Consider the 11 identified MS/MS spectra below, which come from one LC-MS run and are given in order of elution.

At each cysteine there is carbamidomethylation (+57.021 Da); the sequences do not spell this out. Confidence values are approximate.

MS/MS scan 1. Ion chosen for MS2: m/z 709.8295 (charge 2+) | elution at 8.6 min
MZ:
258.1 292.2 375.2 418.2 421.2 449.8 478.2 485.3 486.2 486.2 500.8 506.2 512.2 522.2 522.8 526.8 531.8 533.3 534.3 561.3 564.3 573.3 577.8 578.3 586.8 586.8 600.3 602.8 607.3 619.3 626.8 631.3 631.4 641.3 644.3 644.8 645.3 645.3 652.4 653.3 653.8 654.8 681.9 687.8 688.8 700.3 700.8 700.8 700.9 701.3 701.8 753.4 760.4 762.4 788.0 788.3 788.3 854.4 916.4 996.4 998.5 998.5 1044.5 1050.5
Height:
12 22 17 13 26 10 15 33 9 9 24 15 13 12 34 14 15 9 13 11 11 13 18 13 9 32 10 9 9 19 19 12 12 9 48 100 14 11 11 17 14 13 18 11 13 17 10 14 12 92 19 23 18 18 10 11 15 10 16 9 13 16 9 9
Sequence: YQETHEKQQDL
Probability: 0.99
Chemical formula: C60H91N17O23
Mass error: -2.1 ppm
Cleavages seen: 9 of 10
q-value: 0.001
Neutral mass: 1417.644 Da
Assigned peaks: 292.2 (b2), 375.2 (y3), 421.2 (b3), 485.3 (y4-H2O), 522.2 (b4), 522.8 (b8++), 564.3 (y9++), 586.8 (b9++), 631.4 (y5), 641.3 (b5-H2O), 644.3 (b10++), 700.8 (p-H2O++), 760.4 (y6), 788.3 (b6), 916.4 (b7), 998.5 (y8), 1044.5 (b8)

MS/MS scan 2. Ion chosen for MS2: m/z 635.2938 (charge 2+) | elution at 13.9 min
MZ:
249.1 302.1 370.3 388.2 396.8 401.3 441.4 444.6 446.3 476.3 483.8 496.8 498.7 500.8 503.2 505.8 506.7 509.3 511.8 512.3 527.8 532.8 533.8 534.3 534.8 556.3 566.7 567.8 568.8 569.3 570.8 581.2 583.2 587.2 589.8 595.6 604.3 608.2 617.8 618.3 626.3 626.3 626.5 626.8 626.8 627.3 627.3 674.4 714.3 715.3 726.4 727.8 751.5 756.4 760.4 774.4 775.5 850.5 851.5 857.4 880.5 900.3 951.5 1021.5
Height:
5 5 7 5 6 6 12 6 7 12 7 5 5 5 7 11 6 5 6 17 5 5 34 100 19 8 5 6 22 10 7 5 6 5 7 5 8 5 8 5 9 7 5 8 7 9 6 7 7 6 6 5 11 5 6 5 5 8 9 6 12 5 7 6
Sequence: KKLADMYGGGDD
Probability: 0.90
Chemical formula: C53H84N14O20S
Mass error: +1.8 ppm
Cleavages seen: 7 of 11
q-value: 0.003
Neutral mass: 1268.573 Da
Assigned peaks: 249.1 (y2), 370.3 (b3), 441.4 (b4), 556.3 (b5), 568.8 (b11++), 583.2 (y6), 626.3 (p-H2O++), 714.3 (y7), 850.5 (b7), 900.3 (y9), 1021.5 (b10)

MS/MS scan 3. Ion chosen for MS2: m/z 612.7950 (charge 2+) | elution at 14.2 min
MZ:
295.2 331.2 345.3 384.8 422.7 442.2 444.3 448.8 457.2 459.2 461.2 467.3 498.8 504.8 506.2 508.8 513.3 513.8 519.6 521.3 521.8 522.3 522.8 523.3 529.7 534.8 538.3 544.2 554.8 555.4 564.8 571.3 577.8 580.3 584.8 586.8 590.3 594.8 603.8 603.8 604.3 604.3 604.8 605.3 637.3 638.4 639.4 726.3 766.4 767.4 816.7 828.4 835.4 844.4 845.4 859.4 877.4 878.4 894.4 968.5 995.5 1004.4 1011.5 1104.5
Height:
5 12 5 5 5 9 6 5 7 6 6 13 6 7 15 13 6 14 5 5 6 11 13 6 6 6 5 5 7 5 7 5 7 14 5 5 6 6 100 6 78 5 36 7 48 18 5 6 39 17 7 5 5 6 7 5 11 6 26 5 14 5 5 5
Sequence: QTTQEGLREY
Probability: 0.99
Chemical formula: C51H81N15O20
Mass error: -2.3 ppm
Cleavages seen: 7 of 9
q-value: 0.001
Neutral mass: 1223.575 Da
Assigned peaks: 331.2 (b3), 442.2 (b4-NH3), 459.2 (b4), 467.3 (y3), 522.3 (b9++), 571.3 (b5-NH3), 580.3 (y4), 603.8 (p-H2O++), 637.3 (y5), 638.4 (y5 iso1), 766.4 (y6), 767.4 (y6 iso1), 877.4 (y7-NH3), 878.4 (y7-NH3 iso1), 894.4 (y7), 995.5 (y8)

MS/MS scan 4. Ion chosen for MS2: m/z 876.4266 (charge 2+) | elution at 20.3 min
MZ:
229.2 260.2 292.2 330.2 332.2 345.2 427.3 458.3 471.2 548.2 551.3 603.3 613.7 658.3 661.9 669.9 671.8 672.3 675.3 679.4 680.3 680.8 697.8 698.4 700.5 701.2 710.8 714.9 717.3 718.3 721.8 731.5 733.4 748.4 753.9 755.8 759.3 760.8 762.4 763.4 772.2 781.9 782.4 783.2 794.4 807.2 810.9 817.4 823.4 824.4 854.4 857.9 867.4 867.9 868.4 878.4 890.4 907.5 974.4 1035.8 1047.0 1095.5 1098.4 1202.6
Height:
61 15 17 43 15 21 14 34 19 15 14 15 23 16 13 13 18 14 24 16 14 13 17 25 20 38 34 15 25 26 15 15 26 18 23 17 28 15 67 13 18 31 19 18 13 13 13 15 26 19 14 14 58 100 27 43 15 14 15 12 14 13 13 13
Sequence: YKASTNIQDTEGNTPL
Probability: 0.90
Chemical formula: C74H118N20O29
Mass error: +0.7 ppm
Cleavages seen: 6 of 15
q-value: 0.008
Neutral mass: 1750.839 Da
Assigned peaks: 229.2 (y2), 292.2 (b2), 330.2 (y3), 345.2 (b3-H2O), 427.3 (y4-NH3), 551.3 (b5), 731.5 (y7), 762.4 (b14++), 867.9 (p-H2O++), 974.4 (y9)

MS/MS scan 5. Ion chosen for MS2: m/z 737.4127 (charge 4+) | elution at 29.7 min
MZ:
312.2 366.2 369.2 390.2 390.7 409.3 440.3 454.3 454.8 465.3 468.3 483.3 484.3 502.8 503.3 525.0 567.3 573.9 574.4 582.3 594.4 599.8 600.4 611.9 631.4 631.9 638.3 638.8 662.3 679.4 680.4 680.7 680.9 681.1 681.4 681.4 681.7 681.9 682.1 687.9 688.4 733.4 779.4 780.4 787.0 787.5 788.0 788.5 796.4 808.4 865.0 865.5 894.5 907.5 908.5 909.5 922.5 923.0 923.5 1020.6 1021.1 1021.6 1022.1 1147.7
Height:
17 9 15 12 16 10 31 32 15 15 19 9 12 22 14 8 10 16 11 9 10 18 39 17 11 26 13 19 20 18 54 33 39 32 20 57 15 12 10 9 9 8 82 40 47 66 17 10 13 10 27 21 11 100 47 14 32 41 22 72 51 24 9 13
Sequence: IDHVSQVQPVDGVVLVDPDLVKGKKVY
Probability: 0.99
Chemical formula: C134H220N34O40
Mass error: -0.3 ppm
Cleavages seen: 14 of 26
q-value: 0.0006
Neutral mass: 2945.622 Da
Assigned peaks: 366.2 (b3), 390.2 (b7++), 409.3 (y3), 454.3 (b8++), 465.3 (b4), 502.8 (b9++), 573.9 (y10++), 594.4 (y5), 631.4 (y11++), 638.3 (b12++), 662.3 (b6-H2O), 680.4 (b6), 680.7 (y19+++ or y12++), 687.9 (b13++), 779.4 (b7), 780.4 (b7 iso1), 787.0 (y14++), 865.0 (y16++), 907.5 (b8), 908.5 (b8 iso1), 922.5 (y17++), 1020.6 (y19++)

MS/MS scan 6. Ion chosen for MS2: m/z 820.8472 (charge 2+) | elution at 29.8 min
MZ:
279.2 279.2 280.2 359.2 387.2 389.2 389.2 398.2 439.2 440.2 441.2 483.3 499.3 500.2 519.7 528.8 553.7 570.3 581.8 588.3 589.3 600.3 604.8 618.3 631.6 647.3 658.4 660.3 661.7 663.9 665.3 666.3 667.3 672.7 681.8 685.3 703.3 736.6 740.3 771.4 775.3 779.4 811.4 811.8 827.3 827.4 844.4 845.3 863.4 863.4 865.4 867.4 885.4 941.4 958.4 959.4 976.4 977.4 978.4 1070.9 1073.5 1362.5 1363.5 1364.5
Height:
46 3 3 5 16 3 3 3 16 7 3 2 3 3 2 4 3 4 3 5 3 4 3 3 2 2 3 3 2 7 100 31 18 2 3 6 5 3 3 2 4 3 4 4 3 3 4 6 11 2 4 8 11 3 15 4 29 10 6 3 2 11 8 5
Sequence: SAGATSLDCIPECPY
Probability: 0.99
Chemical formula: C68H105N17O26S2
Mass error: -3.6 ppm
Cleavages seen: 7 of 14
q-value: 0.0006
Neutral mass: 1639.680 Da
Assigned peaks: 279.2 (y2), 439.2 (y3), 570.3 (b7-H2O), 588.3 (b7), 647.3 (y5-H2O), 665.3 (y5), 666.3 (y5 iso1), 685.3 (b8-H2O), 703.3 (b8), 811.8 (p-H2O++), 845.3 (b9-H2O), 863.4 (b9), 958.4 (b10-H2O), 959.4 (b10-H2O iso1), 976.4 (b10), 977.4 (b10 iso1), 1073.5 (b11), 1362.5 (b13), 1363.5 (b13 iso1)

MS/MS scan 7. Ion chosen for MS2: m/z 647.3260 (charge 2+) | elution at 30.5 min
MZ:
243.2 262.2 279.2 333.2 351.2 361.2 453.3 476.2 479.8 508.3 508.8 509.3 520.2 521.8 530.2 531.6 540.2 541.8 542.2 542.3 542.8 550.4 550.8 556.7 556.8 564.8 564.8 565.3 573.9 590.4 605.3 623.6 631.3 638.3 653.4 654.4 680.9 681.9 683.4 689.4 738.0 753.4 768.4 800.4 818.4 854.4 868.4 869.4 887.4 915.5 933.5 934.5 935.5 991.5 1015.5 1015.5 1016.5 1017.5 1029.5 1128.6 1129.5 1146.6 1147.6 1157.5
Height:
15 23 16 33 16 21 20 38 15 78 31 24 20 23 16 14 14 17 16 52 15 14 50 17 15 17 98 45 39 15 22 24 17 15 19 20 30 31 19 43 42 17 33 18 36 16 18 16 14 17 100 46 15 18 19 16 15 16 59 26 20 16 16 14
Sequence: FGGVDEKGPQLF
Probability: 0.99
Chemical formula: C60H88N14O18
Mass error: -2.1 ppm
Cleavages seen: 8 of 11
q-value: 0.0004
Neutral mass: 1292.637 Da
Assigned peaks: 262.2 (b3), 279.2 (y2), 333.2 (a4), 361.2 (b4), 476.2 (b5), 564.8 (b11++ or y11-H2O++), 573.9 (y11++), 605.3 (b6), 638.3 (p-H2O++), 689.4 (y6), 800.4 (y7-H2O), 818.4 (y7), 887.4 (b9), 915.5 (y8-H2O), 933.5 (y8), 934.5 (y8 iso1), 1015.5 (b10), 1128.6 (b11), 1146.6 (y11)

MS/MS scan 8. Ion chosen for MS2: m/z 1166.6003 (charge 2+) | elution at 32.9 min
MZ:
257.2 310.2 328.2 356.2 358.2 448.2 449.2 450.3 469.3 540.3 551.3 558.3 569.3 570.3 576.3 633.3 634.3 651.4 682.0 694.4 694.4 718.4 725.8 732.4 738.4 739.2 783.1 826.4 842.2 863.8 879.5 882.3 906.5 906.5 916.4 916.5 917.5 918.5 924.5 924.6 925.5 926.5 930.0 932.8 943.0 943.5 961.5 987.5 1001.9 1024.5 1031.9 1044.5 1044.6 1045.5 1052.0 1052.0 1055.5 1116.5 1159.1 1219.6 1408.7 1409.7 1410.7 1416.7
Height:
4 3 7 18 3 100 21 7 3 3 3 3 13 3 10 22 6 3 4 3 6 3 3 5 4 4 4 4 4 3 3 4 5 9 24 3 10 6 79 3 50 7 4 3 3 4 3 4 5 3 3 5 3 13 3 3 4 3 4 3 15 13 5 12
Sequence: QGAVPPTSSVPPVAGAPSVGQPGAGF
Probability: 0.90
Chemical formula: C104H162N28O33
Mass error: +0.1 ppm
Cleavages seen: 11 of 25
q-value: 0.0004
Neutral mass: 2331.186 Da
Assigned peaks: 257.2 (b3), 328.2 (a4), 356.2 (b4), 448.2 (y5), 449.2 (y5 iso1), 558.3 (y6-H2O), 576.3 (y6), 633.3 (y7 or b7-H2O), 651.4 (b7), 732.4 (y8), 738.4 (b8), 906.5 (b10-H2O), 916.4 (y10), 924.5 (b10), 987.5 (y11), 1044.5 (y12), 1408.7 (y16), 1409.7 (y16 iso1), 1416.7 (b16)

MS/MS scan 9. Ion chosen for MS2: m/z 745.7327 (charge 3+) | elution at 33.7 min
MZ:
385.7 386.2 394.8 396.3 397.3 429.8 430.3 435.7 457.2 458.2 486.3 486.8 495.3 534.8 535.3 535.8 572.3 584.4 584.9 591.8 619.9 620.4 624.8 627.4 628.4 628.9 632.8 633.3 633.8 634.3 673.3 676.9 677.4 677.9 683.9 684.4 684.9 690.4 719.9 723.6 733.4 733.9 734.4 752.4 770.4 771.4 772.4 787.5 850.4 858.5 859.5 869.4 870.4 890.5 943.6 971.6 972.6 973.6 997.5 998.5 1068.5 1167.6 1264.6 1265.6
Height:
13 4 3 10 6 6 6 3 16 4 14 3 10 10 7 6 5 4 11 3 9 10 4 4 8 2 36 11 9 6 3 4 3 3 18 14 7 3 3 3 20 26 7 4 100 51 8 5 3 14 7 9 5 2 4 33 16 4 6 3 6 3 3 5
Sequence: YLRAPSVALPVAQVPTDPGHF
Probability: 0.99
Chemical formula: C104H159N27O28
Mass error: -3.8 ppm
Cleavages seen: 11 of 20
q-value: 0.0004
Neutral mass: 2234.176 Da
Assigned peaks: 385.7 (y7++), 429.8 (b8++), 457.2 (y4), 458.2 (y4 iso1), 486.3 (b4-H2O or b9++), 534.8 (b10++ or y10++), 572.3 (y5), 619.9 (b12++), 632.8 (y12++), 673.3 (y6), 683.9 (b13++), 733.4 (b14++), 752.4 (y7-H2O), 770.4 (y7), 771.4 (y7 iso1), 787.5 (b7), 858.5 (b8), 859.5 (b8 iso1), 869.4 (y8), 870.4 (y8 iso1), 943.6 (a9), 971.6 (b9), 972.6 (b9 iso1), 997.5 (y9), 998.5 (y9 iso1), 1068.5 (y10), 1167.6 (y11), 1264.6 (y12)

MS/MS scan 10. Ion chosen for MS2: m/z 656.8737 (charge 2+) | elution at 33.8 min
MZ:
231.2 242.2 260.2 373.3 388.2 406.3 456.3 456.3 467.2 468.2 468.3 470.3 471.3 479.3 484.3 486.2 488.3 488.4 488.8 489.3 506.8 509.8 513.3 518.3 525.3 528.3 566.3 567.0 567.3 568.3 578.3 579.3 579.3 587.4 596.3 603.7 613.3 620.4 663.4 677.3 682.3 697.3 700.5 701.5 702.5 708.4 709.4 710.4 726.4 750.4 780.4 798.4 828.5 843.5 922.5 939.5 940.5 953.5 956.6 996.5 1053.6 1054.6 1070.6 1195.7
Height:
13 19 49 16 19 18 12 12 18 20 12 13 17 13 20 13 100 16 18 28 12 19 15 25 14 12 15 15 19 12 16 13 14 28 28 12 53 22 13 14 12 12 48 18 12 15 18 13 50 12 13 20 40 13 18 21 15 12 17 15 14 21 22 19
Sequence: ELNQQLVDLKL
Probability: 0.99
Chemical formula: C58H101N15O19
Mass error: -5.3 ppm
Cleavages seen: 8 of 10
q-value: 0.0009
Neutral mass: 1311.733 Da
Assigned peaks: 242.2 (y2-H2O), 260.2 (y2), 373.3 (y3), 467.2 (b4-H2O), 468.2 (b4-NH3), 471.3 (y4-NH3), 488.3 (y4), 587.4 (y5), 596.3 (b5-NH3), 613.3 (b5), 700.5 (y6), 701.5 (y6 iso1), 708.4 (b6-H2O), 709.4 (b6-NH3), 726.4 (b6), 828.5 (y7), 922.5 (b8-H2O), 939.5 (y8-NH3), 956.6 (y8), 1053.6 (b9), 1070.6 (y9)

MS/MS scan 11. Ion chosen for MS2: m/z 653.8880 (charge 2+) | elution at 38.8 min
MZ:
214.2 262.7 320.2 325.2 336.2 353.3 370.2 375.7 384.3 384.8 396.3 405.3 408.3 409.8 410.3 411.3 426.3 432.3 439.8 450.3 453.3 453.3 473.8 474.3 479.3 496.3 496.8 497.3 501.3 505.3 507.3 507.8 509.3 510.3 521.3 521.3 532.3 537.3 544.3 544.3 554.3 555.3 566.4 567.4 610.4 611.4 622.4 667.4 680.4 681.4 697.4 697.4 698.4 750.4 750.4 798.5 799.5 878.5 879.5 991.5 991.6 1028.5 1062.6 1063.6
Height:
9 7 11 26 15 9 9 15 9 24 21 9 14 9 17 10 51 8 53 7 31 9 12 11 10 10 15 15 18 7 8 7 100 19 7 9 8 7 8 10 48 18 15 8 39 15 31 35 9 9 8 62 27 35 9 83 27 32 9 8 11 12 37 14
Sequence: ALPAGVTPVQQIL
Probability: 0.99
Chemical formula: C60H103N15O17
Mass error: -3.2 ppm
Cleavages seen: 6 of 12
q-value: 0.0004
Neutral mass: 1305.761 Da
Assigned peaks: 325.2 (a4), 353.3 (b4), 410.3 (b5), 501.3 (y4), 509.3 (b6), 510.3 (b6 iso1), 610.4 (b7), 611.4 (b7 iso1), 680.4 (y6-NH3), 697.4 (y6), 698.4 (y6 iso1), 798.5 (y7), 799.5 (y7 iso1), 1062.6 (b11), 1063.6 (b11 iso1)

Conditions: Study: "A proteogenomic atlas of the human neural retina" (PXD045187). Sampled organism(s): Homo sapiens. Protein cleavage by chymotrypsin. Spectra were acquired on timsTOF Pro 2. Fragment m/z values are accurate only to about 0.5.